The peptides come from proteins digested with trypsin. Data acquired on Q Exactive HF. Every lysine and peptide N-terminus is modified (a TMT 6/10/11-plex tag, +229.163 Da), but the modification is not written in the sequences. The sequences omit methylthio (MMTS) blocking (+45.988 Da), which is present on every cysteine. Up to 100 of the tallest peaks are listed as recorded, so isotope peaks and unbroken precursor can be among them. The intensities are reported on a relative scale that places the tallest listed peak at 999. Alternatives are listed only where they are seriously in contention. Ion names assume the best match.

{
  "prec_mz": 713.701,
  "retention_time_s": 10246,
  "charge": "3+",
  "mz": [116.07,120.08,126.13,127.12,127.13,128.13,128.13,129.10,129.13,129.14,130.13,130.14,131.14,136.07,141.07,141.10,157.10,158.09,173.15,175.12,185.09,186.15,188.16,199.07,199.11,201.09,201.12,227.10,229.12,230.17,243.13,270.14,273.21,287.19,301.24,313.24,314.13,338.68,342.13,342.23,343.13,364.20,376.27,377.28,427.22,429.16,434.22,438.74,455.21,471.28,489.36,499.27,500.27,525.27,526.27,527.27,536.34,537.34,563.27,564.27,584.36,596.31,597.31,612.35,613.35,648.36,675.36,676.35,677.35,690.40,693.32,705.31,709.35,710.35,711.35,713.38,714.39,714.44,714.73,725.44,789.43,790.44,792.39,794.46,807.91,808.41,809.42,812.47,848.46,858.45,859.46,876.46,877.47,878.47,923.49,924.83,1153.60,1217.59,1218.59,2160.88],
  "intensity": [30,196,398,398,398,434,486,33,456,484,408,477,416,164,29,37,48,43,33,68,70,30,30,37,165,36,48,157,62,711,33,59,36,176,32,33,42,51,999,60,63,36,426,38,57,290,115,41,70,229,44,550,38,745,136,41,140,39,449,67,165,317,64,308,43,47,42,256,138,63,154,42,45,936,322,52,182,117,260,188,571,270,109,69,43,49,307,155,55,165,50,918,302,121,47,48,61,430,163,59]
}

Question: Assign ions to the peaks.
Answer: {"376.27": "y1", "525.27": "y2", "596.31": "y3", "710.35": "y4", "809.42": "y5", "526.27": "y12 3+", "287.19": "b1", "434.22": "b2", "563.27": "b3", "676.35": "b4", "789.43": "b5", "876.46": "b6", "1217.59": "b9", "693.32": "y4-NH3", "792.39": "y5-NH3", "499.27": "b3-CH4SO", "612.35": "b4-CH4SO", "725.44": "b5-CH4SO", "812.47": "b6-CH4SO", "858.45": "b6-H2O", "648.36": "a4", "157.10": "internal SP-CO", "185.09": "internal SP", "199.11": "internal PE-CO", "201.12": "internal LS", "227.10": "internal PE", "229.12": "internal DL", "243.13": "internal EL", "314.13": "internal SPE", "342.13": "internal PED", "427.22": "internal LSPE", "429.16": "internal SPED", "455.21": "internal PEDL", "230.17": "whole tag", "126.13": "tag reporter", "127.12": "tag reporter", "127.13": "tag reporter", "128.13": "tag reporter", "128.13": "tag reporter", "129.13": "tag reporter", "129.14": "tag reporter", "130.13": "tag reporter", "130.14": "tag reporter", "131.14": "tag reporter", "343.13": "internal PED isotope", "377.28": "y1 isotope", "500.27": "b3-CH4SO isotope", "564.27": "b3 isotope", "597.31": "y3 isotope", "613.35": "b4-CH4SO isotope", "677.35": "b4 isotope", "711.35": "y4 isotope", "790.44": "b5 isotope", "859.46": "b6-H2O isotope", "877.47": "b6 isotope", "878.47": "b6 2nd isotope", "1218.59": "b9 isotope"}

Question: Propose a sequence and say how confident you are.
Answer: GM[+15.9949]ELLSPEDLVNACK - 99%